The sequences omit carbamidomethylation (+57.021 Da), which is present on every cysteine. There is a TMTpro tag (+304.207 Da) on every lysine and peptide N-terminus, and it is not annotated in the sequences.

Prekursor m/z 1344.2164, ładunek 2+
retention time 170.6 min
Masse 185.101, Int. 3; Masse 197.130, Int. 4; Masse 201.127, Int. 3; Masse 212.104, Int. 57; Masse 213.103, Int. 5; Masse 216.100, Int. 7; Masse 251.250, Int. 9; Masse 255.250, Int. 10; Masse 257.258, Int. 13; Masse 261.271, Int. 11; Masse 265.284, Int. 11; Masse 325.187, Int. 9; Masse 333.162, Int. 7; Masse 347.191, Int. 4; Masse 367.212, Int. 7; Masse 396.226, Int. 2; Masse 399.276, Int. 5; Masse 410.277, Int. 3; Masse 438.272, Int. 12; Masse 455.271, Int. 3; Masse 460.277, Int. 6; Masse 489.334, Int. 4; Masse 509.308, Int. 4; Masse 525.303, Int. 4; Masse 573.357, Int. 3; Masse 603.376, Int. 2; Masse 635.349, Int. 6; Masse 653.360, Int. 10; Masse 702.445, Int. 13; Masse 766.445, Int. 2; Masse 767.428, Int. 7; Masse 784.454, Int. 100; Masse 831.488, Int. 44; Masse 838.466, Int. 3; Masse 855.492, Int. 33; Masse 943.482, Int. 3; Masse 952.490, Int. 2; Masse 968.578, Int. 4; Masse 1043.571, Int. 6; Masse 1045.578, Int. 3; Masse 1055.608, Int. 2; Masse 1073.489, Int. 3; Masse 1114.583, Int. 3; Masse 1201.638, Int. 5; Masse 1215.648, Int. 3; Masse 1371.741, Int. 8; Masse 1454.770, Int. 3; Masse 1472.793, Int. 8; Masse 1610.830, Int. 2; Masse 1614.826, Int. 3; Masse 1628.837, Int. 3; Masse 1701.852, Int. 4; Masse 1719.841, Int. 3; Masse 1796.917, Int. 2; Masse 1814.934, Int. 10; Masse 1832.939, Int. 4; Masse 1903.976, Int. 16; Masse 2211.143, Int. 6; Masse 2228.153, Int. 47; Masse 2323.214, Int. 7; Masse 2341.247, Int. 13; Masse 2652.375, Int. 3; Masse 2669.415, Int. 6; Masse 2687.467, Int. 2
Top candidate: ALNVEPDGTGLTCSLAPNIISQL
Estimated probability: 0.99
Monoisotopic mass: 2686.4172 Da | Matched intensity: 77% | Cleavages seen: 15 of 22 | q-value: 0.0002 | Neutral mass: 2686.418 Da | Stretches of unproven order: A1-L2, P6-D7, G8-T9, G10-L11, P17-N18, S21-L23
Fragment ions: y3 = 347.191; y4 = 460.277; y5 = 573.357; y7 = 784.454; y8 = 855.492; y9 = 968.578; y10 = 1055.608; y11 = 1215.648; b2 = 489.334; b3 = 603.376; b4 = 702.445; b5 = 831.488; b7 = 1043.571; b9 = 1201.638; b11 = 1371.741; b12 = 1472.793; b14 = 1719.841; b15 = 1832.939; b16 = 1903.976; b19 = 2228.153; b20 = 2341.247; y7-H2O = 766.445; y7-NH3 = 767.428; y8-NH3 = 838.466; b12-H2O = 1454.770; b13-H2O = 1614.826; b14-H2O = 1701.852; b15-H2O = 1814.934; b19-NH3 = 2211.143; b20-H2O = 2323.214; internal-PN = 212.104; internal-PNI = 325.187; internal-LAPN = 396.226; internal-PNII = 438.272; internal-PNIIS = 525.303; internal-PNIISQ = 653.360

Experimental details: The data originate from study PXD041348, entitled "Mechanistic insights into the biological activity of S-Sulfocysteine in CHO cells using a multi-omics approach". Source organism: Cricetulus griseus. Recorded for this sample: run type: fraction series; strain: CHO-K1 GS; material: cells; extract: tryptic peptides, high pH reversed-phase fraction; fraction: fraction 3. Proteins were proteolysed with trypsin. Mass spectrometer: timsTOF Pro.